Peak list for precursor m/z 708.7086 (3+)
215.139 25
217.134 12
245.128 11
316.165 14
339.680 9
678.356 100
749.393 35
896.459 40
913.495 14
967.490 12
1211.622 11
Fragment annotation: 678.36 [y6] | 339.68 [y6^2+] | 749.39 [y7 +A] | 896.46 [y8 +F] | 967.49 [y9 +A] | 1211.62 [y11 +PF] | 913.50 [b9] | 215.14 [a2] | 217.13 [internal-PF-28] | 245.13 [internal-PF] | 316.17 [internal-PFA]
Call: EILGQTSALPFAFAPTGFTR
Assignment confidence: 90%
Other contenders: -
Chemical formula: C99H150N24O28
Monoisotopic mass: 2123.1051 Da
Matched intensity: 100%
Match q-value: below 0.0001
Protein match: L-lactate dehydrogenase (RAM_10735, A0A9R0NU08)
Location: 93-112
Protein's organism: Amycolatopsis mediterranei
Stretches of unproven order: E1-L9, P10-F11, P15-R20

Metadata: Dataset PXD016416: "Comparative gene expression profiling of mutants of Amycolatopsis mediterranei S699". Species sampled: Amycolatopsis mediterranei S699. The proteins were cleaved with trypsin. Analysis was carried out on Q Exactive.